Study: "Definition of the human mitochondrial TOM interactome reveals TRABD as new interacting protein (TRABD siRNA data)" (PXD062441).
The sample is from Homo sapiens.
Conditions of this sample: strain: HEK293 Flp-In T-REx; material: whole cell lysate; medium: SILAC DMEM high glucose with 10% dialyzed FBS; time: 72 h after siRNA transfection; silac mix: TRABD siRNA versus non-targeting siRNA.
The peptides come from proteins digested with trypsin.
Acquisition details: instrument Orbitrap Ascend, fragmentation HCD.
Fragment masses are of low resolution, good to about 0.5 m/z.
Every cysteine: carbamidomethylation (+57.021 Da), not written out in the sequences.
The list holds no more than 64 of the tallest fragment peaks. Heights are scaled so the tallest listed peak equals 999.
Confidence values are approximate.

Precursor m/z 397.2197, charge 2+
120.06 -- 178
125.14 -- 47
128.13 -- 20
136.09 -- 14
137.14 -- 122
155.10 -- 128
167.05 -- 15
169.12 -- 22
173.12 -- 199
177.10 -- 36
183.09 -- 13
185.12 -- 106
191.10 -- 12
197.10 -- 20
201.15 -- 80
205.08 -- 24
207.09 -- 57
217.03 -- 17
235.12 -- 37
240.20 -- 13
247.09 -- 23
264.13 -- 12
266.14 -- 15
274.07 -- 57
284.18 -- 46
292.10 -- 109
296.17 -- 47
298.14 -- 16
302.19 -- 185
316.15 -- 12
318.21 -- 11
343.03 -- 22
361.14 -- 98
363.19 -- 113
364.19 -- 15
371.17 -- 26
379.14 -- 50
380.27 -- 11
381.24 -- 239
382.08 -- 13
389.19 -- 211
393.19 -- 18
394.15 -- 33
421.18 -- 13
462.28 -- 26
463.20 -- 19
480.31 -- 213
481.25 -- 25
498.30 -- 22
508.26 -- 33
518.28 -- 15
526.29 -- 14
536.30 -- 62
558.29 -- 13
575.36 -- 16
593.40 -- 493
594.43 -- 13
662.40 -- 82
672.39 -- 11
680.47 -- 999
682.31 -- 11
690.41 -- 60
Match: LSGFSFK[+8.0142]
Confidence in the match: 99%
Backbone bonds with an ion: 6 of 6; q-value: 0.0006; Protein: Myristoylated alanine-rich C-kinase substrate (MARCKS, P29966); Residues: 166-172; Organism: Homo sapiens; Stretches of unproven order: none
Peak assignments: 120.06 immonium F | 137.14 y1-H2O | 155.10 y1 | 173.12 a2 | 201.15 b2 | 284.18 y2-H2O | 302.19 y2 | 371.17 y3-H2O | 389.19 y3 | 536.30 y4 | 593.40 y5 | 594.43 y5 isotope | 662.40 y6-H2O | 680.47 y6